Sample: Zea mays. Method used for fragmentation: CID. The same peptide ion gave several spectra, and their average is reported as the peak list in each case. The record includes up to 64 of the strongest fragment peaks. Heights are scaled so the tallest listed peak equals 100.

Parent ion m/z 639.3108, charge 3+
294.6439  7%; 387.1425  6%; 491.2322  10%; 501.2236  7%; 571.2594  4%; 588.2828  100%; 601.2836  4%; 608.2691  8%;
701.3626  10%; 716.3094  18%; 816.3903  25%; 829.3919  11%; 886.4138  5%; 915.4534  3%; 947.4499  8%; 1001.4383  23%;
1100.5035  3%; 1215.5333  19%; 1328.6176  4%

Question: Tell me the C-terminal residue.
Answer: Arginine, i.e. R.

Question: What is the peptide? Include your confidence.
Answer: KAEQGSDIGDVDIPGVC(cam)R (99%)

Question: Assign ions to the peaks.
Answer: y5++ = 294.6439 | int GDVD = 387.1425 | y4 = 491.2322 | b10++ = 501.2236 | y5-NH3 = 571.2594 | y5 = 588.2828 | b6 = 601.2836 | b12++ = 608.2691 | y6 = 701.3626 | b7 = 716.3094 | y7 = 816.3903 | b8 = 829.3919 | b9 = 886.4138 | y8 = 915.4534 | b10 = 1001.4383 | b11 = 1100.5035 | b12 = 1215.5333 | b13 = 1328.6176

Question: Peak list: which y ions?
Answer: y4, y5, y6, y7 and y8.

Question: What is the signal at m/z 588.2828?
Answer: Ion: y5. m/z: 588.2828. Corresponds to the last 5 residues (PGVCR), charge 1+.

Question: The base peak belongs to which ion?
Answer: m/z: 588.2828 | Ion: y5 | Description: the last 5 residues (PGVCR), charge 1+